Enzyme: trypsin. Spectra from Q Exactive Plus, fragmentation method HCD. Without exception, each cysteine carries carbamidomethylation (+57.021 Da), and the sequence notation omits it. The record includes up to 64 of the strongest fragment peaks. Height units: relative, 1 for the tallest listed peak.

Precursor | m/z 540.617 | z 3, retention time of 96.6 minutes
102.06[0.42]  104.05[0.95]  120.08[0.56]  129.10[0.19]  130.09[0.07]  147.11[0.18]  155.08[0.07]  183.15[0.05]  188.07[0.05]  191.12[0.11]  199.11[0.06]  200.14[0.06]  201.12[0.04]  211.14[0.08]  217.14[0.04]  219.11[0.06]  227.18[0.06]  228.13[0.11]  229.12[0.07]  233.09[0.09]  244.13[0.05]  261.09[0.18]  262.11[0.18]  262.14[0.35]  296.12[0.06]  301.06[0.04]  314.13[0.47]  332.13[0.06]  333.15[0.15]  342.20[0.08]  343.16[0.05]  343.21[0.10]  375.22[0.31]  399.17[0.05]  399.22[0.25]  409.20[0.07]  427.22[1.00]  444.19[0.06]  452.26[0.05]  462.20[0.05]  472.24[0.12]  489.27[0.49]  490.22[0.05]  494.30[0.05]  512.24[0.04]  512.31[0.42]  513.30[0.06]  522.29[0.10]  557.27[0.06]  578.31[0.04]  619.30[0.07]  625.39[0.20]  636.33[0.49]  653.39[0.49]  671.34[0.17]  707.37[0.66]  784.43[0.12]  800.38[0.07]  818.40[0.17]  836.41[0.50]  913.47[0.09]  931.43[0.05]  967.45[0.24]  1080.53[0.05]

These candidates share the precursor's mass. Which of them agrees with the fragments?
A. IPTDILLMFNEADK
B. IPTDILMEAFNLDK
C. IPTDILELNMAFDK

Chosen: B (IPTDILMEAFNLDK).

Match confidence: near certain
Fragment annotation: 102.06 (E immonium), 104.05 (M immonium), 120.08 (F immonium), 129.10 (y1-H2O), 130.09 (y1-NH3), 147.11 (y1), 183.15 (a2), 191.12 (internal AF-CO), 199.11 (internal PT), 200.14 (internal NL-CO), 201.12 (internal DI-CO), 211.14 (b2), 219.11 (internal AF), 227.18 (internal IL), 228.13 (internal NL), 229.12 (internal DI), 233.09 (internal ME-CO), 244.13 (y2-H2O), 261.09 (internal ME), 262.14 (y2), 296.12 (internal PTD-H2O), 314.13 (internal PTD), 332.13 (internal MEA), 333.15 (internal AFN), 342.20 (internal DIL), 343.16 (internal NLD), 375.22 (y3), 399.22 (a4), 409.20 (b4-H2O), 427.22 (b4), 462.20 (internal EAFN), 472.24 (y4-NH3), 489.27 (y4), 522.29 (b5-H2O), 619.30 (y5-NH3), 625.39 (a6), 636.33 (y5), 653.39 (b6), 671.34 (internal PTDILM), 707.37 (y6), 784.43 (b7), 818.40 (y7-H2O), 836.41 (y7), 913.47 (b8), 967.45 (y8), 1080.53 (y9)